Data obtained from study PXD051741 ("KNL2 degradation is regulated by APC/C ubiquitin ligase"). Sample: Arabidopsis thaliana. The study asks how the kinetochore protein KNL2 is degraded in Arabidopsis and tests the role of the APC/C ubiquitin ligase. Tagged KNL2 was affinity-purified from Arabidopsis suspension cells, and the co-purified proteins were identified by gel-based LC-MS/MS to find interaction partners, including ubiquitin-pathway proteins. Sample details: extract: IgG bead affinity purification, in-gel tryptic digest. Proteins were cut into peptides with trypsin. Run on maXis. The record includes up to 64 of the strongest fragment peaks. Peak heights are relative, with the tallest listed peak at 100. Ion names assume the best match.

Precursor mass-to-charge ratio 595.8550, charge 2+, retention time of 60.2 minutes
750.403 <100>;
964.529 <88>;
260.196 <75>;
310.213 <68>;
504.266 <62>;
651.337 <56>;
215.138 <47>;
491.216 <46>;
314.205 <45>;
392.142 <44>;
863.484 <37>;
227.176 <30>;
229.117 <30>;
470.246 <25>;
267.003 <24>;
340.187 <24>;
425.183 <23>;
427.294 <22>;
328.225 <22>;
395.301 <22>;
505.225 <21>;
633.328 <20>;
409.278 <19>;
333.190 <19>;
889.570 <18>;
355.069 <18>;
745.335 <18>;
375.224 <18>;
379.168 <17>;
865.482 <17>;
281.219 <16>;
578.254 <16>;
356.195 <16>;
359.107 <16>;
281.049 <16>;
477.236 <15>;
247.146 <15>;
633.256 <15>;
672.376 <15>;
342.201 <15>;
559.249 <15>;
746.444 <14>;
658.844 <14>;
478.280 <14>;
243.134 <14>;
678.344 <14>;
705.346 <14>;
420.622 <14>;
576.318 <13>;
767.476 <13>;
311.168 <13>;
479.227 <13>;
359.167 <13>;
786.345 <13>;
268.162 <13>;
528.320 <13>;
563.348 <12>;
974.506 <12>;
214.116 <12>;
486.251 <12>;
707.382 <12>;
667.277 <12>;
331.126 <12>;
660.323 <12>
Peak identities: 260.196 y2+, 375.224 y3+, 504.266 y4+, 651.337 y5+, 750.403 y6+, 863.484 y7+, 964.529 y8+, 227.176 b2+, 328.225 b3+, 486.251 y4-H2O+, 633.328 y5-H2O+, 310.213 b3-H2O+, 314.205 int TLV, 427.294 int LTLV, 491.216 int VFED, 505.225 int FEDL
Call: LLTLVFEDLK, probability 0.99
PTMs: none | Chemical formula: C57H95N11O16 | Share of listed intensity explained: 47% | Backbone bonds with an ion: 7 of 9 | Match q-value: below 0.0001 | Stretches of unproven order: L9-K10